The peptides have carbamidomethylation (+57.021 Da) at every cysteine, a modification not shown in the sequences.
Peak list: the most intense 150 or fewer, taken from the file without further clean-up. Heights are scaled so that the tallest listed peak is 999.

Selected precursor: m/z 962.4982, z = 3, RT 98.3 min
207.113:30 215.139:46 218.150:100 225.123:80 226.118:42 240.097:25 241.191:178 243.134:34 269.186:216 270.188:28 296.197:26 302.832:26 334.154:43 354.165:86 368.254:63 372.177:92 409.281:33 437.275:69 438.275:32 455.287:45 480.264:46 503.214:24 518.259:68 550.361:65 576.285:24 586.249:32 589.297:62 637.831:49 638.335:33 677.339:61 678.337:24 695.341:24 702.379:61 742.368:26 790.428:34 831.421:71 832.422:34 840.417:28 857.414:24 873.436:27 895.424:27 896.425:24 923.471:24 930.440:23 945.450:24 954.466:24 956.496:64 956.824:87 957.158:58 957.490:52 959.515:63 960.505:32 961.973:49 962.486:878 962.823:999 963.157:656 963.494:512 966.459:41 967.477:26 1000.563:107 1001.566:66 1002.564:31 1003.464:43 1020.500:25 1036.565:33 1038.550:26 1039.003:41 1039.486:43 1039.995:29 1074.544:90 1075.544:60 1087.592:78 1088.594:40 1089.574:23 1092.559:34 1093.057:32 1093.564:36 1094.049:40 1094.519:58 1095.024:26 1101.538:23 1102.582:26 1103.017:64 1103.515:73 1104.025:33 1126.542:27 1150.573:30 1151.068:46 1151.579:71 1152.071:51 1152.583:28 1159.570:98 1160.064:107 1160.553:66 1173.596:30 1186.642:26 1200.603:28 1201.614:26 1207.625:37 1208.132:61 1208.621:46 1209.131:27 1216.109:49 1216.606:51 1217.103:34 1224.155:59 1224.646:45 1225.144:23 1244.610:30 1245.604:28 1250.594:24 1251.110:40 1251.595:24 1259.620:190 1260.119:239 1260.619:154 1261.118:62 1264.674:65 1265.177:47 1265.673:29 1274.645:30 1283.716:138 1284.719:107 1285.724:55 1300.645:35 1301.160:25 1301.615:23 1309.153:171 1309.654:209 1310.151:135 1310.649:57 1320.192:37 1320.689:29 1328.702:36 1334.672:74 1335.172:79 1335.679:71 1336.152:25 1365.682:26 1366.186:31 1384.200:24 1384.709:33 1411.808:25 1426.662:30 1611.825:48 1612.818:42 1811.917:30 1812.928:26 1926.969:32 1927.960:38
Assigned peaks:
m/z 1260.119: y23++ isotope
m/z 269.186: b2
m/z 1309.654: y24++ isotope
m/z 1259.620: y23++
m/z 241.191: a2
m/z 1309.153: y24++
m/z 1260.619: y23++ 2nd isotope
m/z 1310.151: y24++ 2nd isotope
m/z 1160.064: y21++ isotope
m/z 218.150: y2
m/z 1159.570: y21++
m/z 1074.544: y10
m/z 956.824: prec-H2O+++ isotope
m/z 225.123: int(EL-H2O)
m/z 1335.172: b24++ isotope
m/z 1334.672: b24++
m/z 1103.515: y20++ isotope
m/z 1151.579: y21-H2O++ 2nd isotope
m/z 1335.679: b24++ 2nd isotope
m/z 831.421: y8
m/z 437.275: b4-H2O
m/z 518.259: y5
m/z 550.361: b5-H2O
m/z 1103.017: y20++
m/z 956.496: prec-H2O+++
m/z 368.254: b3
m/z 959.515: y9
m/z 1261.118: y23++ 3rd isotope
m/z 589.297: y6
m/z 702.379: y7
m/z 1075.544: y10 isotope
m/z 1094.519: y20-NH3++
m/z 957.158: prec-H2O+++ 2nd isotope
m/z 1310.649: y24++ 3rd isotope
m/z 957.490: prec-H2O+++ 3rd isotope
m/z 1216.606: y22++ isotope
m/z 1152.071: y21-H2O++ 3rd isotope
m/z 637.831: y12++
m/z 1216.109: y22++
m/z 1611.825: b14
m/z 1151.068: y21-H2O++ isotope
m/z 215.139: int(EL-CO)
m/z 480.264: y9++
m/z 455.287: b4
m/z 1003.464: y18++
m/z 1612.818: b14 isotope
m/z 1039.003: y19++
m/z 1927.960: b17 isotope
m/z 1093.564: b19++ 2nd isotope
m/z 1300.645: y24-NH3++
m/z 1092.559: b19++
m/z 832.422: y8 isotope
m/z 243.134: int(EL)
m/z 1217.103: y22++ 2nd isotope
m/z 1104.025: y20++ 2nd isotope
m/z 638.335: y12++ isotope
m/z 1926.969: b17
m/z 438.275: b4-H2O isotope
m/z 1093.057: b19++ isotope
m/z 1366.186: y25++ isotope
m/z 1150.573: y21-H2O++
m/z 1173.596: y11
m/z 1274.645: y12
m/z 1811.917: b16
m/z 270.188: b2 isotope
m/z 1812.928: b16 isotope
m/z 1095.024: y20-NH3++ isotope
m/z 1365.682: y25++
m/z 1250.594: y23-H2O++
m/z 695.341: y13++
Proposed sequence: [+42.0106]-ILVSLLQASRDEEDTVDKELAGQDAK, probability 0.50
Measured neutral mass: 2884.473 Da

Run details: The sample was sourced from Mus musculus. Conditions of this sample: strain: C57BL/6; material: jejunum enterocytes. Digest: trypsin. MS/MS fragmentation: HCD.